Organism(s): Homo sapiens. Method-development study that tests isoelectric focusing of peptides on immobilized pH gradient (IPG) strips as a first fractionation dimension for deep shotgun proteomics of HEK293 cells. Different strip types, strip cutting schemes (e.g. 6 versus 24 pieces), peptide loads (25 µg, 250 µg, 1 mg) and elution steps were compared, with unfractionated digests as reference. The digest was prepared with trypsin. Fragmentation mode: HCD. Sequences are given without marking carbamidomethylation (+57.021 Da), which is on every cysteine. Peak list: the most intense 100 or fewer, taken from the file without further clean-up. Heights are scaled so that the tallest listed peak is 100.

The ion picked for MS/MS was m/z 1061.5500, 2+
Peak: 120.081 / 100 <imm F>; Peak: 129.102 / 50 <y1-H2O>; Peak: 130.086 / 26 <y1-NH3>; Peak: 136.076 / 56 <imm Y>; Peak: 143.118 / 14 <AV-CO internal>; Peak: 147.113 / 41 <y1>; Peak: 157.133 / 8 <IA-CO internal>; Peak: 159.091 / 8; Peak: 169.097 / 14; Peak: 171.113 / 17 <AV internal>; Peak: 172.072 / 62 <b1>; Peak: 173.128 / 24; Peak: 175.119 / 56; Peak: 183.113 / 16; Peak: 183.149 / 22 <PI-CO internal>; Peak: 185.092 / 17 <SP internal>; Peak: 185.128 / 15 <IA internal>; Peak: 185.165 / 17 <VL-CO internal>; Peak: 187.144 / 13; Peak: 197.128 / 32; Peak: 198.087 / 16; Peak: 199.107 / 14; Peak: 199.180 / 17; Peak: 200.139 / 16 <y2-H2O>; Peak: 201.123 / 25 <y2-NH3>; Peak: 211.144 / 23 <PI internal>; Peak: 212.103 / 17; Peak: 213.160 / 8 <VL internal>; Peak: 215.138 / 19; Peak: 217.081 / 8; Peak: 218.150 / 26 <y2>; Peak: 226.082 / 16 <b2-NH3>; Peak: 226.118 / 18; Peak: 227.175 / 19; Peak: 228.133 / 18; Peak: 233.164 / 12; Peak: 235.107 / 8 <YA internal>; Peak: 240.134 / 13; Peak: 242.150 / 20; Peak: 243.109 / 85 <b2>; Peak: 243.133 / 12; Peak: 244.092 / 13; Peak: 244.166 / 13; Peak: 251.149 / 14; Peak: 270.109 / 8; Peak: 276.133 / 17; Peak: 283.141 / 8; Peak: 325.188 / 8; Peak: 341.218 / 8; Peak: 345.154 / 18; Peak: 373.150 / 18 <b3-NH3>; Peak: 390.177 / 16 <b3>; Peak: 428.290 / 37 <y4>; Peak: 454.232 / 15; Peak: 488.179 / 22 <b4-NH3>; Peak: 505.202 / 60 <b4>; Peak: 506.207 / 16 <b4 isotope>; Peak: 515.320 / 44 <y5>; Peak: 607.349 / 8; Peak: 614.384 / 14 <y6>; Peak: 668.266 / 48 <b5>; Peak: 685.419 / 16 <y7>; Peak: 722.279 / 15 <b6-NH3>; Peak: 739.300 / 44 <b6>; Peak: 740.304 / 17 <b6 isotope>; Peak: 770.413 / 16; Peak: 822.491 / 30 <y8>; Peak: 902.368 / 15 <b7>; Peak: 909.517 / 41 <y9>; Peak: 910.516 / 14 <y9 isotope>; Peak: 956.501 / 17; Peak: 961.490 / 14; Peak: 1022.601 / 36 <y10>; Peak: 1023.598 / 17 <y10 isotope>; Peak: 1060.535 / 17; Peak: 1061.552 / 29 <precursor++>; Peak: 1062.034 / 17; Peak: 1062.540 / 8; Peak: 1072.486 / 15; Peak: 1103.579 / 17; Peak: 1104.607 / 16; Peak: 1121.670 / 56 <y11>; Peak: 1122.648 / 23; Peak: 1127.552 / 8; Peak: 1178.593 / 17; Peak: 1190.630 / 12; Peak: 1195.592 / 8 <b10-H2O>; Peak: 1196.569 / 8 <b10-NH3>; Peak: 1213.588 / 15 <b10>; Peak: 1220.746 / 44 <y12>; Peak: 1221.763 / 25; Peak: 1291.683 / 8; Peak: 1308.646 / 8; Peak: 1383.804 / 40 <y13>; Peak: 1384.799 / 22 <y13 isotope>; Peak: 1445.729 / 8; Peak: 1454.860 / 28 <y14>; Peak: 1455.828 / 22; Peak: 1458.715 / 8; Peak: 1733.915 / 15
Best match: [+43.0058]-QAFDYAYVVLSHAVSPIAK
Estimated confidence: almost certain
Next best: nothing close
Molecular formula: C99H148N24O28
Bond coverage: 17 of 18
Species: Homo sapiens
Measured neutral mass: 2121.085 Da